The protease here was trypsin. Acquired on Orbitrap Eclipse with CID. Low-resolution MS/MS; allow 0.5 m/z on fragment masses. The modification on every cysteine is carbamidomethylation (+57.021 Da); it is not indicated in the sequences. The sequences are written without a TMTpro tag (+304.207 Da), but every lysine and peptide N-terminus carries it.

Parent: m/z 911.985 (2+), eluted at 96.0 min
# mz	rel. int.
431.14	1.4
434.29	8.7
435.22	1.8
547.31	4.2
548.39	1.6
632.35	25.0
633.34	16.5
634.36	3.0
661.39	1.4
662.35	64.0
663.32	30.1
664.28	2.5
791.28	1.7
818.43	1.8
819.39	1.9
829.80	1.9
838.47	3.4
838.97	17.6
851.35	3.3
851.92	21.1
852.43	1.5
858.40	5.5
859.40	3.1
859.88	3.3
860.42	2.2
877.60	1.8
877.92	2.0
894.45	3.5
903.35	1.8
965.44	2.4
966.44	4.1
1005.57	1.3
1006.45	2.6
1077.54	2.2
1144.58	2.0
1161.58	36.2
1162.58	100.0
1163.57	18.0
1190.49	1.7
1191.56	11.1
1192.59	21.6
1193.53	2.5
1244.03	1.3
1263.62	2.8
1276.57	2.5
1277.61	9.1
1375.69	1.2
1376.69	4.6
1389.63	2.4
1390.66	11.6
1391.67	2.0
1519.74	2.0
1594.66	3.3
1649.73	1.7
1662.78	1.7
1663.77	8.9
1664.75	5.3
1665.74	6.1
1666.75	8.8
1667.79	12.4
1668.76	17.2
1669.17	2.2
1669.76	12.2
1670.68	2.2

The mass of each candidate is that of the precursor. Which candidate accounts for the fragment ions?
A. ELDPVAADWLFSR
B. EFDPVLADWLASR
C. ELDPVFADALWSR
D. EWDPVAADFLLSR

C, that is, ELDPVFADALWSR.

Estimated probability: 0.99
Fragment matches: 632.35 is y5, 965.44 is y8 +FAD, 1161.58 is y10 +PV, 1276.57 is y11 +D, 1389.63 is y12 +L, 434.29 is b1 +E, 547.31 is b2 +L, 662.35 is b3 +D, 858.40 is b5 +PV, 1005.57 is b6 +F, 1191.56 is b8 +AD, 1375.69 is b10 +AL, 435.22 is b1 isotope, 548.39 is b2 isotope, 663.32 is b3 isotope, 859.40 is b5 isotope